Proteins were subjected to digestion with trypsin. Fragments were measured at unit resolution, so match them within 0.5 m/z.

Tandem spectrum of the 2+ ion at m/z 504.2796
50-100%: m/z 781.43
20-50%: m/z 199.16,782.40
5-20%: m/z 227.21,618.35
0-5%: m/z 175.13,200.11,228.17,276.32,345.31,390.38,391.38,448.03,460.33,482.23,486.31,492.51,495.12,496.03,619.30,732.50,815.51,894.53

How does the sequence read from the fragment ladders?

Precursor record: m/z 504.2796 | charge 2+ | neutral mass 1006.545 Da.

y-ion series, C-terminus onward, starting at 19.018 (water plus a proton):
y1 175.13: +156.11 = R
y2 276.32: +101.19 = T
y? 618.35: +342.03 = tentatively R + W, order unknown
y? 781.43: +163.08 = Y
y? 894.53: +113.10 = L/I
Step from the final y ion to the whole peptide (MH+): 113.02 = L/I

Starting from a proton (1.007), the b series reads from the N-terminus:
b2 227.21: +226.20 = tentatively E + P, or L/I + L/I, order unknown
b3 390.38: +163.17 = Y
b? 732.50: +342.12 = tentatively R + W, order unknown
Final b -> MH+ less water: 257.04 = tentatively A + W, or E + K/Q, or R + T, order unknown

What the steps support is LLY<342.12>TR; they leave the rest open. L = Leu or Ile.

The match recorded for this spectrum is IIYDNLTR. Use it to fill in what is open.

342.12 = DNL (calculated 342.154)
The peptide's calculated mass is 1006.545 Da.

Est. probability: 99%
Fragment annotation:
175.13,y1
199.16,a2
227.21,b2
276.32,y2
390.38,b3
391.38,y6 2+
448.03,y7 2+
486.31,y4-NH3
618.35,y5
732.50,b6
781.43,y6
782.40,y6 M+1
815.51,b7-H2O
894.53,y7